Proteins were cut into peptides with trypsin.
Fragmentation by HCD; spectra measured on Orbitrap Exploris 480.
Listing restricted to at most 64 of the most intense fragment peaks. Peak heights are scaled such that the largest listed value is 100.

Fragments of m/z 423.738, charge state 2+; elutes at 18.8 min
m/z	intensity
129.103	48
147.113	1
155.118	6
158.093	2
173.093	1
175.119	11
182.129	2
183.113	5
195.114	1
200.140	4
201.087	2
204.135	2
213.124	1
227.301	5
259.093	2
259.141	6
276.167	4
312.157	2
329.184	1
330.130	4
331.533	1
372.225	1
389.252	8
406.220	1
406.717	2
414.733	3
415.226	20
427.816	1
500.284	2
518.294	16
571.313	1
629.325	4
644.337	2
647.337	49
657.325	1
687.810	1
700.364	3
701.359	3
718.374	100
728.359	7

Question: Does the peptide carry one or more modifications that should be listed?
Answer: None to report.

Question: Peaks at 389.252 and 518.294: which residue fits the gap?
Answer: The peaks are 129.042 apart, matching glutamate (E) with residue mass 129.043.

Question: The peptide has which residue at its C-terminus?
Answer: Arginine (R).

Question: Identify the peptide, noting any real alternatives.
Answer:
1. KAEEITR (0.99)

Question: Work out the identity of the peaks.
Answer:
| m/z | ion |
|---|---|
| 718.374 | y6 |
| 647.337 | y5 |
| 415.226 | precursor-NH3++ |
| 518.294 | y4 |
| 175.119 | y1 |
| 389.252 | y3 |
| 259.141 | y2-NH3 |
| 183.113 | b2-NH3 |
| 276.167 | y2 |
| 629.325 | y5-H2O |
| 200.140 | b2 |
| 330.130 | internal AEE |
| 414.733 | precursor-H2O++ |
| 700.364 | y6-H2O |
| 158.093 | y1-NH3 |
| 259.093 | internal EE |
| 182.129 | b2-H2O |
| 201.087 | internal AE |
| 500.284 | y4-H2O |
| 312.157 | b3-NH3 |
| 329.184 | b3 |
| 372.225 | y3-NH3 |
| 173.093 | internal AE-CO |
| 571.313 | b5 |

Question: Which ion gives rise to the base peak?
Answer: Peak at m/z 718.374, assigned y6: the last 6 residues (AEEITR), charge 1+.

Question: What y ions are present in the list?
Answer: y1, y2, y3, y4, y5 and y6.

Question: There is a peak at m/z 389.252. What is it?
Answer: At m/z 389.252 the ion is y3, which denotes the last 3 residues (ITR), charge 1+.